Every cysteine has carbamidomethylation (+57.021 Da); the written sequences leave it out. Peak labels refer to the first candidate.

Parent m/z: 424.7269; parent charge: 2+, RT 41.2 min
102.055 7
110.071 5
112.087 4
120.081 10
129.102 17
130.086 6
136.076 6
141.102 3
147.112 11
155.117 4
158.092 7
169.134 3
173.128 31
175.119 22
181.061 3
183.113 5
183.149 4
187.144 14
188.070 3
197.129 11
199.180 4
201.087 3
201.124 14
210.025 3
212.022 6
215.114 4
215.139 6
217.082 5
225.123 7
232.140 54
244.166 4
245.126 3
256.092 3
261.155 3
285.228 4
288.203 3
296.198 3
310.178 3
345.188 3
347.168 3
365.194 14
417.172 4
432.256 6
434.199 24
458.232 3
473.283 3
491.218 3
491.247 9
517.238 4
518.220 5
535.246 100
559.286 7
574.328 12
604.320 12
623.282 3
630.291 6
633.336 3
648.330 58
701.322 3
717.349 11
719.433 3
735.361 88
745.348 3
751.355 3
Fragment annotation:
175.119 y1
232.140 y2
347.168 y3
434.199 y4
535.246 y5
648.330 y6
735.361 y7
201.124 b2
158.092 y1-NH3
215.114 y2-NH3
417.172 y4-NH3
517.238 y5-H2O
518.220 y5-NH3
717.349 y7-H2O
183.113 b2-H2O
296.198 b3-H2O
173.128 a2
187.144 IT-CO internal
197.129 IT-H2O internal
215.139 IT internal
112.087 immonium R-NH3
Best hit: LSITSDGR (almost certain)
Chemical formula: C34H61N11O14 | Theoretical neutral mass: 847.4399 Da | Precursor error: -0.8 ppm | Explained intensity: 67% | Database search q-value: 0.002 | Order not shown by the fragments: none

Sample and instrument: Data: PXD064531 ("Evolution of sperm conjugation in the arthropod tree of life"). The peptides result from digestion with trypsin. The peptides were measured on Orbitrap Fusion Lumos.